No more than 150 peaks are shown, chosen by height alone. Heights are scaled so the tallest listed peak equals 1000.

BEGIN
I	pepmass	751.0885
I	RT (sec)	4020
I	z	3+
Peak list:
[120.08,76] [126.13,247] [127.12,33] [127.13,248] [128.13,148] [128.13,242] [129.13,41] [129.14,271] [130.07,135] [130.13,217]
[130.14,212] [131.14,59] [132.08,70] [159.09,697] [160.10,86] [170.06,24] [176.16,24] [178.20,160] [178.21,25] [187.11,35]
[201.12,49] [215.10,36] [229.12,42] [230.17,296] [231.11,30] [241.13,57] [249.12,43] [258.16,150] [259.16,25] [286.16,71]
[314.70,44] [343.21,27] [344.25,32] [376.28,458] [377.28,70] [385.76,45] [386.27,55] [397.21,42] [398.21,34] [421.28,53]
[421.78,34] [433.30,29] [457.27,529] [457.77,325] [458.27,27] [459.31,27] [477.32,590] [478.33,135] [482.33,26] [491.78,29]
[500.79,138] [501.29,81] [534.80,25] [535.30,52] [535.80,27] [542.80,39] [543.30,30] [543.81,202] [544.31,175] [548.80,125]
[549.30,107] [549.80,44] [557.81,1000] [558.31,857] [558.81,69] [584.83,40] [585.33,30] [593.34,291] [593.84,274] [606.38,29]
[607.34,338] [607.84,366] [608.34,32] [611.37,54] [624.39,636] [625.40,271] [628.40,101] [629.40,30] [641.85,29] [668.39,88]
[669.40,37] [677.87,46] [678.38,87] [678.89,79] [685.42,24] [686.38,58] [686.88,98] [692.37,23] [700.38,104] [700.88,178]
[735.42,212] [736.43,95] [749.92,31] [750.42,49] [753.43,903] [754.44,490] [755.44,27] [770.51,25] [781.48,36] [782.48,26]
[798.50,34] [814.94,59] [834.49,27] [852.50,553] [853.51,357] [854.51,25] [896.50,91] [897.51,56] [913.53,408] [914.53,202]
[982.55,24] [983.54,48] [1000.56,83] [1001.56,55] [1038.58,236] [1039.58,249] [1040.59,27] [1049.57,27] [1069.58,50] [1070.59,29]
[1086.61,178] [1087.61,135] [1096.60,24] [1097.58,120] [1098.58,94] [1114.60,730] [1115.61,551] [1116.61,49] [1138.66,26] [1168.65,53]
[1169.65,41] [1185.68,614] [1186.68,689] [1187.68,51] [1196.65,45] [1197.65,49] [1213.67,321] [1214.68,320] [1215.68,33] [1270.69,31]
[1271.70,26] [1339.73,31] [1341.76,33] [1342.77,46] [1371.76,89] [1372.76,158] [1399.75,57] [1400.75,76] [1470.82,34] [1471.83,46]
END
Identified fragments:
Imm-F 120.08
tag reporter 126.13
tag reporter 127.12
tag reporter 127.13
tag reporter 128.13
tag reporter 128.13
tag reporter 129.13
tag reporter 129.14
tag reporter 130.13
tag reporter 130.14
tag reporter 131.14
Imm-W 159.09
Imm-W+i 160.10
internal-LD-CO 201.12
internal-LD 229.12
whole tag 230.17
internal-FT-H2O 231.11
internal-FT 249.12
internal-VW-CO 258.16
internal-VW-CO+i 259.16
internal-VW 286.16
b(3)(2+) 314.70
b(4)(2+) 343.21
y(1) 376.28
y(1)+i 377.28
b(1) 386.27
b(6)(2+) 457.27
b(6)(2+)+i 457.77
b(6)(2+)+2i 458.27
y(2)-H2O 459.31
y(2) 477.32
y(2)+i 478.33
b(2)-NH3 482.33
b(7)-H2O(2+) 491.78
b(7)(2+) 500.79
b(7)(2+)+i 501.29
b(8)-H2O(2+) 548.80
b(8)-H2O(2+)+i 549.30
b(8)(2+) 557.81
b(8)(2+)+i 558.31
b(8)(2+)+2i 558.81
y(3)-H2O 606.38
b(9)(2+) 607.34
b(9)(2+)+i 607.84
b(9)(2+)+2i 608.34
b(3)-NH3 611.37
y(3) 624.39
y(3)+i 625.40
b(3) 628.40
b(3)+i 629.40
b(4)-NH3 668.39
b(4)-NH3+i 669.40
b(4) 685.42
b(10)(2+) 700.38
y(4)-H2O 735.42
y(4)-H2O+i 736.43
y(4) 753.43
y(4)+i 754.44
y(4)+2i 755.44
a(5) 770.51
b(5)-NH3 781.48
b(5)-NH3+i 782.48
b(5) 798.50
y(5)-H2O 834.49
y(5) 852.50
y(5)+i 853.51
y(5)+2i 854.51
b(6)-NH3 896.50
b(6)-NH3+i 897.51
b(6) 913.53
b(6)+i 914.53
b(7)-H2O 982.55
b(7)-NH3 983.54
b(7) 1000.56
b(7)+i 1001.56
y(6) 1038.58
y(6)+i 1039.58
y(6)+2i 1040.59
a(8) 1086.61
a(8)+i 1087.61
b(8)-H2O 1096.60
b(8)-NH3 1097.58
b(8)-NH3+i 1098.58
b(8) 1114.60
b(8)+i 1115.61
b(8)+2i 1116.61
a(9) 1185.68
a(9)+i 1186.68
a(9)+2i 1187.68
b(9)-NH3 1196.65
b(9)-NH3+i 1197.65
b(9) 1213.67
b(9)+i 1214.68
b(9)+2i 1215.68
a(10) 1371.76
b(10) 1399.75
b(10)+i 1400.75
Top candidate: [+229.1629]-RIEGLDSNVWVEFTK[+229.1629]
Assignment confidence: 0.99
Modifications: a TMT 6/10/11-plex tag on the N-terminus and a TMT 6/10/11-plex tag on K15
Theoretical neutral mass: 2250.2414 Da
Precursor mass error: +1.0 ppm
Bonds covered: 13 of 14
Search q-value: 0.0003
Source protein: Kynurenine--oxoglutarate transaminase 3 (Kyat3, Q71RI9)
Position in protein: 45-59
Protein's organism: Mus musculus
Measured neutral mass: 2250.244 Da
Stretches of unproven order: I2-E3

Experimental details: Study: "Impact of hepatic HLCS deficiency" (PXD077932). The sample was prepared from Mus musculus. Experimental condition: run type: fraction series; material: liver; genotype: Hlcs floxed; time: 24 h fasted; tmt mix: eGFP-injected control and iCre-injected Hlcs liver knockout; fraction: 8. Digestion of the proteins employed trypsin. Instrument and fragmentation method: Orbitrap Fusion Lumos, HCD.